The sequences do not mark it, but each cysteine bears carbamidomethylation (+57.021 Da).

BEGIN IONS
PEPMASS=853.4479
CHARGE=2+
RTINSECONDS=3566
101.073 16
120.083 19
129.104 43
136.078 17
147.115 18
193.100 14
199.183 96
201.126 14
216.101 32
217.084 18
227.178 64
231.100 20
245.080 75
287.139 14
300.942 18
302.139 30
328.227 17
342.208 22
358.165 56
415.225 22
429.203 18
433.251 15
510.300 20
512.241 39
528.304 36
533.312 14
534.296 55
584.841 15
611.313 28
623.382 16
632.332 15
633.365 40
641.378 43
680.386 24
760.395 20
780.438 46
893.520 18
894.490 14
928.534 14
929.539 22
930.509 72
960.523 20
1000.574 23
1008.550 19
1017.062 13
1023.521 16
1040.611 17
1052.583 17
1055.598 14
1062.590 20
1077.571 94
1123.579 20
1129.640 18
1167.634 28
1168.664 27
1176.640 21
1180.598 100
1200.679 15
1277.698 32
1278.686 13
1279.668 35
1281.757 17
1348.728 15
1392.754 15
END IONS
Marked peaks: 147.115 y1, 632.332 y5, 760.395 y6, 930.509 y8, 1077.571 y9, 1176.640 y10, 1277.698 y11, 1348.728 y12, 245.080 b2, 358.165 b3, 429.203 b4, 129.104 y1-H2O, 512.241 b5-H2O, 611.313 b6-H2O, 217.084 a2, 415.225 internal ELAT, 101.073 Q immonium, 120.083 F immonium
Candidates, best first:
1. DELATVFGIQNELEK, probability 99%
Mods: none
Mass error: +14.2 ppm
Intensity explained: 34%
Backbone bonds with an ion: 9 of 14
From protein: Aspartate-semialdehyde dehydrogenase (asd, A0AAW9JXM8)
Position in protein: 259-273
Protein's organism: Carnobacterium maltaromaticum
Precursor neutral mass: 1704.881 Da
Order taken from the database: D1-E2, G8-I9, N11-E14
Likely also present: LLTEALGDKVQLVGDDLFVTNTAK (3+, m/z 854.15): 227.178 b2, 328.227 b3, 534.296 y5, 633.365 y6, 780.438 y7, 893.520 y8, 1008.550 y9, 1040.611 b10, 1123.579 y10, 1180.598 y11, 1279.668 y12, 1281.757 b12, 1392.754 y13

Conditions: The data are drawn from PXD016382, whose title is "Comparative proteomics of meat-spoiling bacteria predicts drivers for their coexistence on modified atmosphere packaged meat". Digestion was done with trypsin. Spectra were acquired by HCD fragmentation; the instrument was Q Exactive HF-X.